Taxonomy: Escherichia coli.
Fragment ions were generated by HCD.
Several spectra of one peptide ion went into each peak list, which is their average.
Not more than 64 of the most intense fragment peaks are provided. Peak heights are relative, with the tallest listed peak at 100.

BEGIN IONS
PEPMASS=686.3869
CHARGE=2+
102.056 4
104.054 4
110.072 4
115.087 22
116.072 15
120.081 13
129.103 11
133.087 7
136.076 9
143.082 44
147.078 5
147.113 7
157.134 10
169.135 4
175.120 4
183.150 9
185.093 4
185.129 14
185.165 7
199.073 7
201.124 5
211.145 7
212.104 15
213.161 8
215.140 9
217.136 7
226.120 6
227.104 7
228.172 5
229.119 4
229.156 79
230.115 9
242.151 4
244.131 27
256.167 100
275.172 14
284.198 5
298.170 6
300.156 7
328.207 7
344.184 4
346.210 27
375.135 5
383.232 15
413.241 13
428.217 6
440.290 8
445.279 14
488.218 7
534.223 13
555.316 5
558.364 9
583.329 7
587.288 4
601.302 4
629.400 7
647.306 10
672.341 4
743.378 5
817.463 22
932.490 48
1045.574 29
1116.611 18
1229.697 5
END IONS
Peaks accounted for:
  147.113 y1+
  275.172 y3+
  346.210 y4+
  445.279 y5+
  558.364 y6+
  629.400 y7+
  817.463 y9+
  932.490 y10+
  1045.574 y11+
  1116.611 y12+
  1229.697 y13+
  143.082 b1+
  256.167 b2+
  440.290 b4+
  555.316 b5+
  743.378 b7+
  129.103 y1-H2O+
  201.124 y2-NH3+
  115.087 a1+
  228.172 a2+
  157.134 int(LA-CO)
  185.129 int(LA)
  185.165 int(LV-CO)
  213.161 int(LV)
  229.119 int(LD)
  242.151 int(GAL)
  284.198 int(ALV)
  300.156 int(ALD)
  375.135 int(DMGA)
  413.241 int(LALD)
  104.054 Imm-M
Ranking:
1. (+43.01)-VLALDMGALVAGAK [confident, 99%]
Mods: carbamylation on the N-terminus
Molecular formula: C60H106N16O18S
Intensity explained: 59%
From protein: Chaperone protein ClpB (clpB, P63284)